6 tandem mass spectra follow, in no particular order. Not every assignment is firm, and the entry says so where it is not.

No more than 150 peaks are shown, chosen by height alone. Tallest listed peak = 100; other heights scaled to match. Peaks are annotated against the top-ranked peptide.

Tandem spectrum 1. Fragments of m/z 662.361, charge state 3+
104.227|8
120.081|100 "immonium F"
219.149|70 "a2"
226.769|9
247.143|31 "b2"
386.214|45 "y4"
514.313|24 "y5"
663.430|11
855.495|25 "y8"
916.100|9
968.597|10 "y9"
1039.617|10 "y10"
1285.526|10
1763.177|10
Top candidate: VFEEALEQAIEVLKPGGR (90%)
Mods: none
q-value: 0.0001

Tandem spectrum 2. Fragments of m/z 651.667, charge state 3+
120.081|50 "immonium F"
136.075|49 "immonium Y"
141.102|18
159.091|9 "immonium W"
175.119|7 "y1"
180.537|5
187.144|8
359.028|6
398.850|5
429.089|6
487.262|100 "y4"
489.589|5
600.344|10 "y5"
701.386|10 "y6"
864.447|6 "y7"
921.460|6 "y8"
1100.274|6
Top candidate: IWGGTALADFGYTIPSQR (90%)
Mods: none
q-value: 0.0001

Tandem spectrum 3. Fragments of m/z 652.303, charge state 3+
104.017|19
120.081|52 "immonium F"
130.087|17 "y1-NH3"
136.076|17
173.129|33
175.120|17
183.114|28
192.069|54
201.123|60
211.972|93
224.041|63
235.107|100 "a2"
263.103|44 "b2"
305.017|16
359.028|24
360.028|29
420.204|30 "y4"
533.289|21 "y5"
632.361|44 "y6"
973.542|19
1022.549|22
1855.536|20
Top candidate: DFESLGM(+15.99)DPDTVVLSGEK (60%)

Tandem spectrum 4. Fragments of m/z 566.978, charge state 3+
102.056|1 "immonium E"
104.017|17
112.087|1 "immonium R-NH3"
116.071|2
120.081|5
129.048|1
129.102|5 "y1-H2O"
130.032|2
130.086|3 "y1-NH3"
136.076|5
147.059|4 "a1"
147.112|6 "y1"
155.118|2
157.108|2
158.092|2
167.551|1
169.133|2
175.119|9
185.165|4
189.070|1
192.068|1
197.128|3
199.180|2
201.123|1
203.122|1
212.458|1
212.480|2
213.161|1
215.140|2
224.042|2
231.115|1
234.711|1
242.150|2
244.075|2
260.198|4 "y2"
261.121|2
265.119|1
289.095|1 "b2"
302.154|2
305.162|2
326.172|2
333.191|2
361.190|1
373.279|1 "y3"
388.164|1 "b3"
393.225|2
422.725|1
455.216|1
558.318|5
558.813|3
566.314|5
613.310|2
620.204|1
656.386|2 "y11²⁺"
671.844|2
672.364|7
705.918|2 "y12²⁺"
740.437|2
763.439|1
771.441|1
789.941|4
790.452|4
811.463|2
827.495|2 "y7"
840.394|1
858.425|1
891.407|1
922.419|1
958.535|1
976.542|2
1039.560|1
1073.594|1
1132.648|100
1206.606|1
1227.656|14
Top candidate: C[+71.0371]NVTNRLPVEEIIK (90%)

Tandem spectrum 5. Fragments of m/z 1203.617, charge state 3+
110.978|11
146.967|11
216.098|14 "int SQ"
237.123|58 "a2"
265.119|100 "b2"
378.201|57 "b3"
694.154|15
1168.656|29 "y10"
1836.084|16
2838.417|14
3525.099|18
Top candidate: TYIVSQFEDAGVGYNMPAAAILEGPLDIQKLER (60%)

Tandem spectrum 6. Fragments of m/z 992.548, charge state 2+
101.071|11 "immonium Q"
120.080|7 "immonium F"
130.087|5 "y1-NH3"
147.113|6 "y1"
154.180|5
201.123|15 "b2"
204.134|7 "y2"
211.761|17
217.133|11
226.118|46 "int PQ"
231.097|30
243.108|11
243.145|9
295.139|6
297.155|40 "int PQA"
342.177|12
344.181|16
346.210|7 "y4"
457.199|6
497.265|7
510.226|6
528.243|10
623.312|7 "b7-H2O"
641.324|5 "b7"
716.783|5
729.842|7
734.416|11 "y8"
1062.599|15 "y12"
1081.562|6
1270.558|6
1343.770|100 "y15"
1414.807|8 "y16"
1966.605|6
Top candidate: ISGSPQAPALGSAIFGALAAGK (90%)
Mods: none
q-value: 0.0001

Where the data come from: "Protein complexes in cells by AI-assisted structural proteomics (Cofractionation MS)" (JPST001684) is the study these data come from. The sample was obtained from Bacillus subtilis subsp. subtilis str. 168. The protease used was trypsin. What were the spectra measured on? Q Exactive.